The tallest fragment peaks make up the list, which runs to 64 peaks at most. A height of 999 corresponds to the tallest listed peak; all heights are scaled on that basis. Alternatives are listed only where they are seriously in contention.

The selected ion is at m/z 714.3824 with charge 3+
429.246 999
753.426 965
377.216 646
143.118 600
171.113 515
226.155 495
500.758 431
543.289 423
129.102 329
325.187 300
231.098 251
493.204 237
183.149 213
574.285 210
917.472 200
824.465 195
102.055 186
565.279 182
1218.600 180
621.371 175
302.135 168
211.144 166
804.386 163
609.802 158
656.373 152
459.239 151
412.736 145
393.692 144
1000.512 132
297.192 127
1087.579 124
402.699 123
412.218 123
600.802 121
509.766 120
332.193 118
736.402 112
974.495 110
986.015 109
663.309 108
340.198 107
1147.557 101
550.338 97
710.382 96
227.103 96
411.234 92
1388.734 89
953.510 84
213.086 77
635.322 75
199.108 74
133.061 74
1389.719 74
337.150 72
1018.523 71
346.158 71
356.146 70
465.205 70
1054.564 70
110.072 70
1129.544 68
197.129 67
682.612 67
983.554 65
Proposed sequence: VAPEEHPTLLTEAPLNPKAN - 0.99
Formula: C95H153N25O31
Calculated mass: 2140.1164 Da
Explained intensity: 70%
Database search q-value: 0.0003
From protein: Skeletal muscle alpha-actin (Q6TKP3)
Observed mass: 2140.125 Da
Fragment annotation: 102.055 [immonium E], 110.072 [immonium H], 133.061 [y1], 143.118 [a2], 171.113 [b2], 183.149 [internal PL-CO], 199.108 [internal PT], 211.144 [internal PL], 213.086 [internal TE-H2O], 226.155 [internal PK], 227.103 [internal PE], 231.098 [internal TE], 297.192 [internal PKA], 302.135 [internal TEA], 325.187 [internal PLN], 332.193 [y3], 340.198 [internal NPK], 356.146 [internal PEE], 377.216 [y7 2+], 411.234 [y4-H2O], 412.218 [y4-NH3], 412.736 [y8 2+], 429.246 [y4], 493.204 [internal PEEH], 543.289 [y5], 550.338 [internal PLNPK], 621.371 [internal PLNPKA], 656.373 [y6], 663.309 [b6], 736.402 [y7-NH3], 753.426 [y7], 824.465 [y8], 953.510 [y9], 974.495 [b9], 986.015 [y18 2+], 1087.579 [b10]

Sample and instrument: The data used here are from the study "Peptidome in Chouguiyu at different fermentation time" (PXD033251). The biological source of the sample is Siniperca chuatsi. Sample details: material: fermented fish (Chouguiyu); treatment: spontaneous fermentation; time: 8 days fermentation; extract: peptide extract (0.01 M HCl, ethanol deproteinised). These peptides were analyzed without prior protease digestion. MS instrument: Q Exactive HF | fragmentation: HCD.